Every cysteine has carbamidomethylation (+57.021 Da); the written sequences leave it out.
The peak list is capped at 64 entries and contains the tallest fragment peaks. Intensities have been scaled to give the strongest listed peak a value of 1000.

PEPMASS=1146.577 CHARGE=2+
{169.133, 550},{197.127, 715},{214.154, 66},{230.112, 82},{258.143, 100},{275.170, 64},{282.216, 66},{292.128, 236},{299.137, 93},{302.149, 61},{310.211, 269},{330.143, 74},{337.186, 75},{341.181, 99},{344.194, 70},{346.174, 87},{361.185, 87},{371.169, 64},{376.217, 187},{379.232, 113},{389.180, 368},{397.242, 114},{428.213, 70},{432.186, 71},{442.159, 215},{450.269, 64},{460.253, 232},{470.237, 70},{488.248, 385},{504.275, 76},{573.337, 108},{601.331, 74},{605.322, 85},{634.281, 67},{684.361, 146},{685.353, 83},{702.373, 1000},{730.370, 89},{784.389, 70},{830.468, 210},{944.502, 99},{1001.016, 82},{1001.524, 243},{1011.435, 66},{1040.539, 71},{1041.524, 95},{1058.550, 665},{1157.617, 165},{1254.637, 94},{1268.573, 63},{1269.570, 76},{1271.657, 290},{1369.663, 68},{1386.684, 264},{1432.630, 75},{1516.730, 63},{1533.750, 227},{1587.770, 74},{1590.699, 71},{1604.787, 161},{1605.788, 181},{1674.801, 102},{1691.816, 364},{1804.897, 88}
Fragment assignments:
169.133	internal PV-CO
197.127	internal PV
230.112	internal TQ
258.143	y2-NH3
275.170	y2
292.128	b3
302.149	internal GFP
310.211	internal PVI
344.194	internal FPV
361.185	a4
371.169	b4-H2O
376.217	y3
389.180	b4
397.242	internal PVIS
428.213	internal PTQT
460.253	a5
470.237	b5-H2O
488.248	b5
504.275	y4
573.337	a6
601.331	b6
605.322	y5
684.361	y6-H2O
685.353	y6-NH3
702.373	y6
830.468	y7
944.502	y8
1001.016	y19 2+
1001.524	y9
1040.539	y10-H2O
1041.524	y10-NH3
1058.550	y10
1157.617	y11
1254.637	y12-NH3
1271.657	y12
1369.663	y13-NH3
1386.684	y13
1516.730	y14-NH3
1533.750	y14
1587.770	y15-NH3
1604.787	y15
1605.788	y15 isotope
1674.801	y16-NH3
1691.816	y16
1804.897	y17
Sequences that fit: {"SGFPVISAFDNVGGNKPTQTQK": "99%"}
Mods: none
Theoretical neutral mass: 2291.1546 Da
Matched intensity: 85%
Bonds covered: 18 of 21
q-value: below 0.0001
Protein match: Metalloenzyme domain-containing protein (Fjoh_2225, A5FHR7)
Organism: Flavobacterium johnsoniae
Precursor neutral mass: 2291.139 Da
Order not shown by the fragments: S1-F3, Q21-K22

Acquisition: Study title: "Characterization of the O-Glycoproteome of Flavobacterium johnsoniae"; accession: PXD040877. The sample was sourced from Flavobacterium johnsoniae UW101. Sample conditions: strain: UW101; material: soluble fraction; extract: SDS-PAGE gel bands, trypsin digest. Digest: trypsin. The instrument was Orbitrap Fusion Lumos.